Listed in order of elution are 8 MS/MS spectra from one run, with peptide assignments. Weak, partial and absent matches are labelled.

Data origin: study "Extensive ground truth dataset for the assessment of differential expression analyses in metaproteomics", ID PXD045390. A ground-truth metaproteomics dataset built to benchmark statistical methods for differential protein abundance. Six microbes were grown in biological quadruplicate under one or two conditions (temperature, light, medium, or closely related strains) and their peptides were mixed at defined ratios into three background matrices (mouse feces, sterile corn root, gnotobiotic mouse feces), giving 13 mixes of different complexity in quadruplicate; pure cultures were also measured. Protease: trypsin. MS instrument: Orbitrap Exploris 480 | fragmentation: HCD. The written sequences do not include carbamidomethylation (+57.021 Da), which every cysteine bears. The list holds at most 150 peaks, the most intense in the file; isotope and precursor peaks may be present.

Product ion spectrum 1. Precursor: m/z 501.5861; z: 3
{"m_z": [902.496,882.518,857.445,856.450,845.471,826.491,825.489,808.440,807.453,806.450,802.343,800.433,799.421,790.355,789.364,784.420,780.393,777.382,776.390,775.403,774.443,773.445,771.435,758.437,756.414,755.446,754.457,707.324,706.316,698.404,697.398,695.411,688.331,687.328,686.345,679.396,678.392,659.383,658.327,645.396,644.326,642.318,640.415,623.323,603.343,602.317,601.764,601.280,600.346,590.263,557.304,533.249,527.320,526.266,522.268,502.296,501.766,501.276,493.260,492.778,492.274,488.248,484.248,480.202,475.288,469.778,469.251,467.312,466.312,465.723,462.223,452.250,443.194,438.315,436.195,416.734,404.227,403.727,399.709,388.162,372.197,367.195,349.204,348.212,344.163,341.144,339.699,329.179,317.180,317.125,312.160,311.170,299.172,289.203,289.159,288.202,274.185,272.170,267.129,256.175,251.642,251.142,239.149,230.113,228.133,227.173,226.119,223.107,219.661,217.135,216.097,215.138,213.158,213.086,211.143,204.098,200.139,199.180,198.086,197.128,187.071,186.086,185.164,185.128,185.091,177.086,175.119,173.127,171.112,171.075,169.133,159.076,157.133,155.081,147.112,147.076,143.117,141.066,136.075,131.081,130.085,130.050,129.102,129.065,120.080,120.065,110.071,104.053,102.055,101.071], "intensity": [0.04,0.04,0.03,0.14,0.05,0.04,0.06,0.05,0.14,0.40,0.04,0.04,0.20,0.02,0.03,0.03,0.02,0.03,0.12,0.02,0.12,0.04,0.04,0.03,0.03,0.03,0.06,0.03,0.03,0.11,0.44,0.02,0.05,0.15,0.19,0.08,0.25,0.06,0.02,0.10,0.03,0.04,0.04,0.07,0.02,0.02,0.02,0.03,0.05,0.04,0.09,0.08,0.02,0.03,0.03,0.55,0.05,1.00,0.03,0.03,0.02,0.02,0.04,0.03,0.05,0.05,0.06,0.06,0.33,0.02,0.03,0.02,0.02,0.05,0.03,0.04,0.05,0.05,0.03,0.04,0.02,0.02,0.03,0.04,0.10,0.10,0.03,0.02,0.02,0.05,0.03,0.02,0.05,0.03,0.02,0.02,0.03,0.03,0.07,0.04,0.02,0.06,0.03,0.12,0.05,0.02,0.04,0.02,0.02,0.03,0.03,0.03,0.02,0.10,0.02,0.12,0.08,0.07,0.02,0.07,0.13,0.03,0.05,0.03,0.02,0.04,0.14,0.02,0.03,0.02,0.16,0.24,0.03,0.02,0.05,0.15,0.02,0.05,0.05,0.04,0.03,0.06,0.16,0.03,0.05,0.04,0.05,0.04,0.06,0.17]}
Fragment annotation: a_1 101.071; imm(M) 104.053; y_1 175.119; b_2-H2O 198.086; b_2 216.097; y_5++ 267.129; b_3-H2O 311.170; b_3-NH3 312.160; b_3 329.179; y_7++ 344.163; y_4-CH4SO 372.197; b_7-H2O++ 399.709; y_4 436.195; b_4-NH3 443.194; y_9++ 465.723; y_5-CH4SO 469.251; y_10++ 522.268; y_5 533.249; y_6 590.263; y_7-CH4SO 623.323; y_12++ 644.326; y_7 687.328; y_7 isotope 688.331; y_8 802.343
Call: QSLMIKDPGPGGM[Oxidation]R - 90%
Modified residues: oxidation on M13
Probably mixed in: TGAEGIGSALK, 2+, precursor 502.27. Ions: y_1 147.112; b_2 159.076; b_3 230.113; y_5 475.288; y_9 845.471; y_10 902.496

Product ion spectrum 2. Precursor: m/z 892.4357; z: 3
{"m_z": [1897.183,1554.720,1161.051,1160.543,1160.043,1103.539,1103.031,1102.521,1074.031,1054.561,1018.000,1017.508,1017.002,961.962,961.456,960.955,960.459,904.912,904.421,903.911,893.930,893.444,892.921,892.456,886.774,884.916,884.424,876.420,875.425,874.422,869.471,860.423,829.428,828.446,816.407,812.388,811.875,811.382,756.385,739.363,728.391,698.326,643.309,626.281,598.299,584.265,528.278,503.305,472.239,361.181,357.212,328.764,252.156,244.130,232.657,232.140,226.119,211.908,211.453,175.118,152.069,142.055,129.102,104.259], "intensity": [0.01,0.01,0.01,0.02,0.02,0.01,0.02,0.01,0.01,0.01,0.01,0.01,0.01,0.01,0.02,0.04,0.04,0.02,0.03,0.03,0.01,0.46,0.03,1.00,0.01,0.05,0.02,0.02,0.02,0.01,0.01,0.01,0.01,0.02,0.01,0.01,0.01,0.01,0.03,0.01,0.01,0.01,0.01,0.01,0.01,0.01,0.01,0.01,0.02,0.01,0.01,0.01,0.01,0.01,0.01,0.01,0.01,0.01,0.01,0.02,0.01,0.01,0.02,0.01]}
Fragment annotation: y_1 175.118; int QP 226.119; int DK 244.130; y_4++ 252.156; b_3 357.212; b_4 472.239; y_4 503.305; y_12++ 584.265; b_6-NH3 626.281; b_6 643.309; y_14++ 698.326; a_7 728.391; b_7-NH3 739.363; b_7 756.385; y_16++ 811.382; b_8 869.471; precursor-NH3+++ 886.774; y_18++ 903.911; y_19++ 960.459; y_19++ isotope 960.955; y_19++ 2nd isotope 961.456; y_19++ 3rd isotope 961.962; y_20++ 1017.002; y_20++ isotope 1017.508; b_10 1054.561; y_21++ 1074.031; y_22++ 1102.521; y_22++ isotope 1103.031; y_22++ 2nd isotope 1103.539; y_23++ 1160.043; y_23++ isotope 1160.543; y_23++ 2nd isotope 1161.051
Call: LDKDGNIIGQPEVESSGGSSSDATRR - 90%
Modified residues: none

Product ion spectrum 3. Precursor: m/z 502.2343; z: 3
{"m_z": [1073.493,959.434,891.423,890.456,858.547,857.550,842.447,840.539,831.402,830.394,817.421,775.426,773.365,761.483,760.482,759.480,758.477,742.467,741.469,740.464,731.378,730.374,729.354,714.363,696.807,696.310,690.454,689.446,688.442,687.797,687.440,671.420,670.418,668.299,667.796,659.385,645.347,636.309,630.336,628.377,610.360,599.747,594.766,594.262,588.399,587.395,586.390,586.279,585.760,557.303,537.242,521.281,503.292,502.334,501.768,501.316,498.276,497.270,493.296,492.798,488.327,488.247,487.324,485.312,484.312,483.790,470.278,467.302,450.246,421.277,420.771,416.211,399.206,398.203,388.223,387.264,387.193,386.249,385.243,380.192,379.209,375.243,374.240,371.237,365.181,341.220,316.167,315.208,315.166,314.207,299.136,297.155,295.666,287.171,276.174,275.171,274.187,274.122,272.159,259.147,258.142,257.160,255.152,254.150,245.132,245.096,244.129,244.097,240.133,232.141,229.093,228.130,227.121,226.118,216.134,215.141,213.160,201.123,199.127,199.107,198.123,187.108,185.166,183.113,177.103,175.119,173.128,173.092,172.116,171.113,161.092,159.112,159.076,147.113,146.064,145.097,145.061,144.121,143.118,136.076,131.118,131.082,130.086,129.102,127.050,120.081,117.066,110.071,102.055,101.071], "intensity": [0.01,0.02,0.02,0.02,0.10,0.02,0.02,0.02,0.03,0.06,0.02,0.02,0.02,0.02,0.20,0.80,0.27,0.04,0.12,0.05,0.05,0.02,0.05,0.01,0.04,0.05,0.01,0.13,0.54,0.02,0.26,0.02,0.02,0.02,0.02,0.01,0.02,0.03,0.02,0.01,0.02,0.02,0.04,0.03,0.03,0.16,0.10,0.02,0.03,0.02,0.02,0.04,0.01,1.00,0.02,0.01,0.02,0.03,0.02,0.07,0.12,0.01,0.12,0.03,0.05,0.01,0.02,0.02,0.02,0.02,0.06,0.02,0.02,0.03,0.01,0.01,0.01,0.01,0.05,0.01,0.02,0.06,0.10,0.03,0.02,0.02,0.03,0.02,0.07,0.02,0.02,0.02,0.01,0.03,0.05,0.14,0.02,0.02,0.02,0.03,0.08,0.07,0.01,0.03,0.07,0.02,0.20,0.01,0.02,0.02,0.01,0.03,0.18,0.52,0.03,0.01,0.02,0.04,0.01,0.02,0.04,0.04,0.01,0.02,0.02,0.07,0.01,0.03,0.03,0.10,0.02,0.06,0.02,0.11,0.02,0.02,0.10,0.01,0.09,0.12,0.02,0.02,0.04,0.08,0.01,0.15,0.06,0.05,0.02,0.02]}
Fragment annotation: imm(E) 102.055; imm(H) 110.071; imm(F) 120.081; a_2 143.118; a_2 isotope 144.121; b_2 171.113; b_2 isotope 172.116; y_1 175.119; y_2 232.141; y_3 379.209; y_7++ 387.193; y_4 450.246; y_5 521.281; y_10++ 537.242; y_11++ 594.262; y_11++ isotope 594.766; y_6 636.309; y_12++ 667.796; y_12++ isotope 668.299; y_13-NH3++ 687.797; y_13++ 696.310; y_13++ isotope 696.807; y_7 773.365; y_8 830.394; y_8 isotope 831.402; y_9 959.434
Call: LGFNNEGHDAAFGR - 90%
Modified residues: none
Probably mixed in: GSVATVLVQK, 2+, precursor 501.30. Ions: b_2 145.061; y_1 147.113; b_3 244.129; y_2 275.171; b_4 315.166; y_3 374.240; b_5 416.211; y_4 487.324; y_5 586.390; y_6 687.440; y_7 758.477; y_8 857.550

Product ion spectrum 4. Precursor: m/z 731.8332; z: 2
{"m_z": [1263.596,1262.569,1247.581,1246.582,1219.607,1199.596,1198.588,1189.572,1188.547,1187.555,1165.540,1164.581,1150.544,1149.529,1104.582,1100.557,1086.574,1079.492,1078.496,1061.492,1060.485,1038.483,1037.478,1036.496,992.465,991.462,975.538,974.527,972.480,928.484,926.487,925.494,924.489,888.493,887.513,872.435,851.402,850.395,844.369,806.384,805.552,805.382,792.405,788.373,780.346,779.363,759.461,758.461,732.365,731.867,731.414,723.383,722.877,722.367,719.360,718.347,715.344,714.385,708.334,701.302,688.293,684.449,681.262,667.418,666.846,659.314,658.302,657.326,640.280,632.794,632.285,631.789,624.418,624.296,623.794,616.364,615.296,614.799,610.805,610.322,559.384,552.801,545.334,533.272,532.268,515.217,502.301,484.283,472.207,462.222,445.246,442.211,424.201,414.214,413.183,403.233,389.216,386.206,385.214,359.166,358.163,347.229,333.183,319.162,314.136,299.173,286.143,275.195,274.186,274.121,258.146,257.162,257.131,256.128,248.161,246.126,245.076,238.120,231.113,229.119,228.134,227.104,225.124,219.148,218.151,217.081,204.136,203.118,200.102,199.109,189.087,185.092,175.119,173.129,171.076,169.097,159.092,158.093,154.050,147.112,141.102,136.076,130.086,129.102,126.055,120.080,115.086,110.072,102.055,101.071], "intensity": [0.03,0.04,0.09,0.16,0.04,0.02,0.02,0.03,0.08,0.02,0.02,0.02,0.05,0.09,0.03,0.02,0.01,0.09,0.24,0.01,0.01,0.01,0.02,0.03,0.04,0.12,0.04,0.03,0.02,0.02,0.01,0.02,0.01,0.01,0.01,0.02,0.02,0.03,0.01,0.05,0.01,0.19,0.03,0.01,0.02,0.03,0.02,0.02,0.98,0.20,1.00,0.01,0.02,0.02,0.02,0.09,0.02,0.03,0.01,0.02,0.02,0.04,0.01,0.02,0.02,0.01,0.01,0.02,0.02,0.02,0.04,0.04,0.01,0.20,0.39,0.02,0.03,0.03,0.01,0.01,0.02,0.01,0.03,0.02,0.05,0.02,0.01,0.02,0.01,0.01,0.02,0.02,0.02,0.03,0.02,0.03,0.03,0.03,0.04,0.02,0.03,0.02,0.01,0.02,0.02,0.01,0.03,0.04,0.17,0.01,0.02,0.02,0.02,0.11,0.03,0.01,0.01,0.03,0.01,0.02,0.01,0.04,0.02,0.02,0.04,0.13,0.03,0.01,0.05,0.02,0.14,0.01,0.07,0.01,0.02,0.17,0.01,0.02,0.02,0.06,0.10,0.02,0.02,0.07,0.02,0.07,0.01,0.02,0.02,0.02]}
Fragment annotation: imm(Q) 101.071; imm(E) 102.055; y_1-H2O 129.102; y_1-NH3 130.086; int PA-CO 141.102; y_1 147.112; imm(W) 159.092; int PA 169.097; a_2 189.087; int EP-CO 199.109; b_2 217.081; int EP 227.104; int PAS-H2O 238.120; int PAS 256.128; int PAS isotope 257.131; y_2-H2O 257.162; y_2-NH3 258.146; a_3 286.143; b_3 314.136; y_3-NH3 386.206; y_3 403.233; int PASW 442.211; b_5 472.207; y_4 532.268; y_4 isotope 533.272; y_10++ 623.794; y_10++ isotope 624.296; y_5 718.347; y_6 805.382; y_6 isotope 806.384; y_7 991.462; y_7 isotope 992.465; y_8-H2O 1060.485; y_8-H2O isotope 1061.492; y_8 1078.496; y_8 isotope 1079.492; y_9 1149.529; y_10 1246.582; y_10 isotope 1247.581
Call: SEPASWSWEQQK - 99%
Modified residues: none

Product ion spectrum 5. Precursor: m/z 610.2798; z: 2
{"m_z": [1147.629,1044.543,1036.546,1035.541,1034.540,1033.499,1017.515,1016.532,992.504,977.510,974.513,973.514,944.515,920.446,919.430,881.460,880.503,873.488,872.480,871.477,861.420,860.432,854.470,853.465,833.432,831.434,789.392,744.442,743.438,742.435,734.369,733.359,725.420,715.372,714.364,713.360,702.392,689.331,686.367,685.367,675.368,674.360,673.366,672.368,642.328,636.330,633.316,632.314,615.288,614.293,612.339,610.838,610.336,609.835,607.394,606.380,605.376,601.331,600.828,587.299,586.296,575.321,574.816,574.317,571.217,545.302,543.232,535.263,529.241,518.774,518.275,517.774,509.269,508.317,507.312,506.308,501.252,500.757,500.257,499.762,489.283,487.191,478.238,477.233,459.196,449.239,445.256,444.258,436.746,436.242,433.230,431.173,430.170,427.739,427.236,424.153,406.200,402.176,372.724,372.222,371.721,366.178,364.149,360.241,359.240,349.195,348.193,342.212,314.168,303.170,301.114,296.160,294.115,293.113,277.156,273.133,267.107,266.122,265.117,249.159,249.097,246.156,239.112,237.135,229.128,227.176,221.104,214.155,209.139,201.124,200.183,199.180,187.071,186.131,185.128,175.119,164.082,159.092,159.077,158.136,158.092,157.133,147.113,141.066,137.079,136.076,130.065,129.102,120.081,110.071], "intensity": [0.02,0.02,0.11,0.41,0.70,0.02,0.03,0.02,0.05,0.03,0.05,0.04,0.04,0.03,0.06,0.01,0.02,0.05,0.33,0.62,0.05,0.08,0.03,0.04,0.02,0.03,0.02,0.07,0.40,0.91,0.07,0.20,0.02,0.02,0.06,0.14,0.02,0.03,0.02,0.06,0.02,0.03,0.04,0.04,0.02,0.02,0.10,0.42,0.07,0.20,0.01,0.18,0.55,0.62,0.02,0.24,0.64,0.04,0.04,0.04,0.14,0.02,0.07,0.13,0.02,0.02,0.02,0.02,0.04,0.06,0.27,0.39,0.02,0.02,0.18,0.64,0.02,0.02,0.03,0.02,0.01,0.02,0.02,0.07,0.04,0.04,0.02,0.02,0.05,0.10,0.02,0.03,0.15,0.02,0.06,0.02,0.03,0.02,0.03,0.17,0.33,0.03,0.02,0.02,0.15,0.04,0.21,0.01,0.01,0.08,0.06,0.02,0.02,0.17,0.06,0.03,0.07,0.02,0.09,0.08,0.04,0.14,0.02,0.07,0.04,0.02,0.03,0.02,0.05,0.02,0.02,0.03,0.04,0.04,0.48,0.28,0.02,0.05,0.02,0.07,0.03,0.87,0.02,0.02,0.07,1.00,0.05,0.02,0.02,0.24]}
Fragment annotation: y_1-NH3 158.092; a_2 159.077; imm(W) 159.092; y_1 175.119; b_2 187.071; b_3 301.114; a_4 459.196; b_4 487.191; y_4 535.263; b_5-NH3 571.217; y_5-NH3 615.288; y_5 632.314; y_5 isotope 633.316; y_6 733.359; y_6 isotope 734.369; y_7 919.430
Call: ADNWTPSSWR - 90%
Modified residues: none
Probably mixed in: ALYEHVFLAR, 2+, precursor 609.83. Ions: b_2 185.128; y_2 246.156; b_3 348.193; y_3 359.240; b_4 477.233; y_4 506.308; y_5 605.376; b_5 614.293; b_6 713.360; y_6 742.435; b_7 860.432; y_7 871.477; b_8 973.514; y_8 1034.540; b_9 1044.543; y_9 1147.629

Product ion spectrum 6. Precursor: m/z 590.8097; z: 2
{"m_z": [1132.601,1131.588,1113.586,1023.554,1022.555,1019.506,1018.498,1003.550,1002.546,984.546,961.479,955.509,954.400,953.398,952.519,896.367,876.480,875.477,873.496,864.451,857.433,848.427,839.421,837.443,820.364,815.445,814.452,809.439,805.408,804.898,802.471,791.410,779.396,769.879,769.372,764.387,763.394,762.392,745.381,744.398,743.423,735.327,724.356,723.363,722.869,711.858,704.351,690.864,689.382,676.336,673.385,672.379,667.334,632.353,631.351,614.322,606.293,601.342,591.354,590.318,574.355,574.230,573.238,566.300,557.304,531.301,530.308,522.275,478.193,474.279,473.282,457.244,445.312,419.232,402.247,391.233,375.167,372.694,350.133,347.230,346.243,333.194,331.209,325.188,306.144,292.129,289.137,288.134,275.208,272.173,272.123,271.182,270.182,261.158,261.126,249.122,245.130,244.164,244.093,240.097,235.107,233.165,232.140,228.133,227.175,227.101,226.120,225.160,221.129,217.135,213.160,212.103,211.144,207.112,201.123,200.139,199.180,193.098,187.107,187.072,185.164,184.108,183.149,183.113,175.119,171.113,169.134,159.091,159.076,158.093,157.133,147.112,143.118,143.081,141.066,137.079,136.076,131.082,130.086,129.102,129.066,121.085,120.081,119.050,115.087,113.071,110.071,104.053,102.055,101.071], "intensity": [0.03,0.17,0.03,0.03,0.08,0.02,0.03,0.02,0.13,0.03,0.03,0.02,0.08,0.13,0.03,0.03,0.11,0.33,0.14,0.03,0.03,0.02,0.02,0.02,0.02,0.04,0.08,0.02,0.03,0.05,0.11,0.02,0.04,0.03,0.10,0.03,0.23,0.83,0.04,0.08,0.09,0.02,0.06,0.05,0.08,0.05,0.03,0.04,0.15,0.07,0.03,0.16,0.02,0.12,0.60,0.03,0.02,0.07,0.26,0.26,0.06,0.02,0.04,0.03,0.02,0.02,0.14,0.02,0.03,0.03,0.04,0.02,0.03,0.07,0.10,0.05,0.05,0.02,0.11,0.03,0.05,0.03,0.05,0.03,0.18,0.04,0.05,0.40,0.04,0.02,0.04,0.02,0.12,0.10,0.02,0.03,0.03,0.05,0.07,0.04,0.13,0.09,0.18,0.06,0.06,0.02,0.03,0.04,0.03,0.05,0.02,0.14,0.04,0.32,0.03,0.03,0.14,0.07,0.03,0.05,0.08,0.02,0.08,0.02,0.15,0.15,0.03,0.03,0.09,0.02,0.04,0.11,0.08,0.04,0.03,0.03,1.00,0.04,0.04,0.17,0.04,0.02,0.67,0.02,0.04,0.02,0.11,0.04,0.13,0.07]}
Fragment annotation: imm(Q) 101.071; imm(M) 104.053; imm(F) 120.081; imm(F) isotope 121.085; a_2 131.082; b_2-H2O 141.066; y_1-NH3 158.093; b_2 159.076; y_1 175.119; int AVG 228.133; y_2 232.140; b_3-H2O 288.134; b_3-H2O isotope 289.137; b_3 306.144; y_3 331.209; y_7-H2O++ 372.694; a_4 391.233; y_4 402.247; b_4 419.232; y_5 530.308; y_6-NH3 614.322; y_6 631.351; y_6 isotope 632.353; y_7 762.392; y_7 isotope 763.394; y_8 875.477; y_8 isotope 876.480; y_9 1022.555; y_9 isotope 1023.554
Call: GTFLMTQAVGR - 99%
Modified residues: none
Probably mixed in: YADAGYEEALDEVAKK, 3+, precursor 591.28. Ions: y_1 147.112; b_2 235.107; y_2 275.208; y_3 346.243; b_3 350.133; y_4 445.312; b_5 478.193; y_5 574.355; y_6 689.382; y_7 802.471; y_9 1002.546; y_10 1131.588

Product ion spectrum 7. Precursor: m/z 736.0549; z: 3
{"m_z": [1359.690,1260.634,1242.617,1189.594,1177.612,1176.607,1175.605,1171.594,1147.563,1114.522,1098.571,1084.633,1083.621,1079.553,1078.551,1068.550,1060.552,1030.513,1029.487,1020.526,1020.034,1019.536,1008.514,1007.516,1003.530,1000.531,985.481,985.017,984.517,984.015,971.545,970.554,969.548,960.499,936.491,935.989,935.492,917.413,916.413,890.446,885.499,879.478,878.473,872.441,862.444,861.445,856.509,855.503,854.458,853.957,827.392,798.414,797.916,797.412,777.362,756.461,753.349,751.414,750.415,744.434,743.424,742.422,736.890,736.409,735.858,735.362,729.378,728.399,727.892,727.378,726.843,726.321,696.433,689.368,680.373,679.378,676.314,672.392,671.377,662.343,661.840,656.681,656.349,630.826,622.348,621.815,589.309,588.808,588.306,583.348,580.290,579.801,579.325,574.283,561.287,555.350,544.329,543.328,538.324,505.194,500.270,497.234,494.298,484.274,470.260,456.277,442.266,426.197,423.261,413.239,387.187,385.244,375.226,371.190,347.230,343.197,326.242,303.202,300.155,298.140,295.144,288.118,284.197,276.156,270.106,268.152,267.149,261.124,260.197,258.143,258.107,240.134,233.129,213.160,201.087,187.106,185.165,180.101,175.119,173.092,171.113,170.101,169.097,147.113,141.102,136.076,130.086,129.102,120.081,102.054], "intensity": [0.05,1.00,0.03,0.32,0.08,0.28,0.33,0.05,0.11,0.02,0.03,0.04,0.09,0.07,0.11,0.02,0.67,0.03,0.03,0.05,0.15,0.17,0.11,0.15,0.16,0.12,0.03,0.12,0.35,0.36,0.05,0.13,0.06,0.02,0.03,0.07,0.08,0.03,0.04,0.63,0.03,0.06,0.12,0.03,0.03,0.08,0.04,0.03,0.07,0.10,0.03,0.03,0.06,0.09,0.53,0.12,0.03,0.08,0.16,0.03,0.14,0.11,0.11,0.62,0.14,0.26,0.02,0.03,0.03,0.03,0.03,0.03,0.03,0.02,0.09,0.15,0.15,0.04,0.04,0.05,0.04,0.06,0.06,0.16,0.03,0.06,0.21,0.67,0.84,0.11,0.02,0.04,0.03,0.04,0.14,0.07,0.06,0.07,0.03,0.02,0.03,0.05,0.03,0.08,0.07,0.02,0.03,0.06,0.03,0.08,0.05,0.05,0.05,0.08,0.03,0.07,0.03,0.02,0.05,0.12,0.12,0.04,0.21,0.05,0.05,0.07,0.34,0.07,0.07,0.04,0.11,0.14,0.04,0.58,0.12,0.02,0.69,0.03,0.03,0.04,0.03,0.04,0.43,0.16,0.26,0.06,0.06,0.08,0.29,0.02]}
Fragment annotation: imm(E) 102.054; y_1-H2O 129.102; y_1-NH3 130.086; imm(Y) 136.076; a_2 141.102; y_1 147.113; b_2 169.097; b_2 isotope 170.101; b_3 240.134; y_2 260.197; y_3 347.230; y_17+++ 656.349; y_17+++ isotope 656.681; y_12-H2O++ 680.373; y_14++ 797.412; y_14++ isotope 797.916; y_14++ 2nd isotope 798.414; y_15++ 853.957; y_15++ isotope 854.458; y_16++ 935.492; y_16++ isotope 935.989; y_16++ 2nd isotope 936.491; y_17++ 984.015; y_17++ isotope 984.517; y_17++ 2nd isotope 985.017; y_18++ 1019.536; y_18++ isotope 1020.034
Call: APAPYLSEAQRQELAAYSLK - 90%
Modified residues: none
Probably mixed in: LVAEGLLTDGEVEK, 2+, precursor 736.90. Ions: b_2 213.160; y_2 276.156; b_3 284.197; y_3 375.226; b_4 413.239; b_5 470.260; y_5 561.287; b_6 583.348; y_6 676.314; b_7 696.433; y_7 777.362; y_8 890.446; y_9 1003.530; y_10 1060.552; b_11 1098.571; y_11 1189.594; y_12 1260.634

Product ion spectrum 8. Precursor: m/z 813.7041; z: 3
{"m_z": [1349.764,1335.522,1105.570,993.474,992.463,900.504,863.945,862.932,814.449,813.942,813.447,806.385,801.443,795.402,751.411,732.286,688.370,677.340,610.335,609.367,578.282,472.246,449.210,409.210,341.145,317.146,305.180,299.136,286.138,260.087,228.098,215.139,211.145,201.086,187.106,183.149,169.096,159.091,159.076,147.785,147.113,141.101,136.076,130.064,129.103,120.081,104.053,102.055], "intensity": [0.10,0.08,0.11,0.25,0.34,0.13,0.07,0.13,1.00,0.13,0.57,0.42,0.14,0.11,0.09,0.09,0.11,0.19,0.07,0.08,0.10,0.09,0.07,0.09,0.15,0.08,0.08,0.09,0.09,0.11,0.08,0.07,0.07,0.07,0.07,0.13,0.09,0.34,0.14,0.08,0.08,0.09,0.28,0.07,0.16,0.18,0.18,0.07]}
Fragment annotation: imm(E) 102.055; imm(M) 104.053; imm(F) 120.081; y_1-H2O 129.103; y_1 147.113; int SA 159.076; imm(W) 159.091; int SV-H2O 169.096; int LP-CO 183.149; int SV 187.106; int LP 211.145; b_3 260.087; y_3 305.180; int SASA 317.146; b_4-H2O 341.145; b_5 472.246; y_6 578.282; y_7 677.340; int PDQDFE 732.286; y_8 806.385; y_9 992.463; y_9 isotope 993.474; y_10 1105.570
Call: DGSVLPDQDFEMLWEVDSASAK - 45% or DGSVLPDQDFEMIWEVDSASAK - 45%
The sequence fits with Ile and with Leu.